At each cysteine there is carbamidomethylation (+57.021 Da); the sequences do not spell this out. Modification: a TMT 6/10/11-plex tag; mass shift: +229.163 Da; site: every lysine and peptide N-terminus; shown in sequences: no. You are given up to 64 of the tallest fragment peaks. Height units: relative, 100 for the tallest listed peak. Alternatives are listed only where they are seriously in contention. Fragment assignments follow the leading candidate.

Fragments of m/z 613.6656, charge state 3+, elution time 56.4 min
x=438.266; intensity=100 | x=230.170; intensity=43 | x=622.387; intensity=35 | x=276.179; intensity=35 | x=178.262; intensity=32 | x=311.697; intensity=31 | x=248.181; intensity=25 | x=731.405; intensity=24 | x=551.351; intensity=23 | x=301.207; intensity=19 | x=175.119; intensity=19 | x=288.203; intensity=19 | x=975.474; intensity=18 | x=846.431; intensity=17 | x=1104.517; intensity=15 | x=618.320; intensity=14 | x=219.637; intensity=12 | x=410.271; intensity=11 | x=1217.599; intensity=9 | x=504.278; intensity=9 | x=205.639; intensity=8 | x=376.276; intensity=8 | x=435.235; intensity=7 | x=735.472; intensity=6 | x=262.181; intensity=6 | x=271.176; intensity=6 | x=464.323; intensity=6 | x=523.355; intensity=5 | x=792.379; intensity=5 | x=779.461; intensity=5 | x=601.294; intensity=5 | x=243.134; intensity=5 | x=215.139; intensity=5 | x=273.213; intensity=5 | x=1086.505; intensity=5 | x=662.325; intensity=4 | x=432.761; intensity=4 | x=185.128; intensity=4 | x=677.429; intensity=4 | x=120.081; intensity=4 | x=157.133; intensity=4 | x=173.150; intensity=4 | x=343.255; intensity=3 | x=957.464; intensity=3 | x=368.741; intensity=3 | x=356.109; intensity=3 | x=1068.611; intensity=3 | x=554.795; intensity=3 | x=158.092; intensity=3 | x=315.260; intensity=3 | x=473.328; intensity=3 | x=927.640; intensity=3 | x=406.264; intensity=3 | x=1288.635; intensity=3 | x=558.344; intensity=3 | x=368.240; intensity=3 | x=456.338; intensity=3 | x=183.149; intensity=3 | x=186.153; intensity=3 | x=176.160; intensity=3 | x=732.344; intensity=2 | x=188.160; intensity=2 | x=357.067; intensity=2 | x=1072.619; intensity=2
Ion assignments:
175.119  y1
288.203  y2
504.278  y4
618.320  y5
731.405  y6
846.431  y7
975.474  y8
1104.517  y9
1217.599  y10
1288.635  y11
301.207  b1
438.266  b2
219.637  b2++
551.351  b3
276.179  b3++
622.387  b4
311.697  b4++
735.472  b5
368.240  b5++
432.761  b6++
554.795  b8++
158.092  y1-NH3
271.176  y2-NH3
601.294  y5-NH3
957.464  y8-H2O
1086.505  y9-H2O
273.213  a1
410.271  a2
523.355  a3
157.133  int. LA-CO
185.128  int. LA
215.139  int. LE-CO
243.134  int. LE
230.170  whole tag
Top hit: AHLALEEDLNSEIR, probability 99%
Chemical formula: C76[13C]4H132N21[15N]O27; Mass error: +0.7 ppm; Explained intensity: 76%; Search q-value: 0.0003; Observed mass: 1837.975 Da; Order not shown by the fragments: S11-E12

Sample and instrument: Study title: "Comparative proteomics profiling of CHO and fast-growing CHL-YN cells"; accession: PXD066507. The sample derives from Cricetulus griseus. Sample details: tmt channels: CHO-K1-IgG cells, CHL-YN-IgG cells, lung tissue (triplicates); fraction: 23. Digestion was done with trypsin. MS2 spectra: HCD, acquired on Orbitrap Fusion Lumos.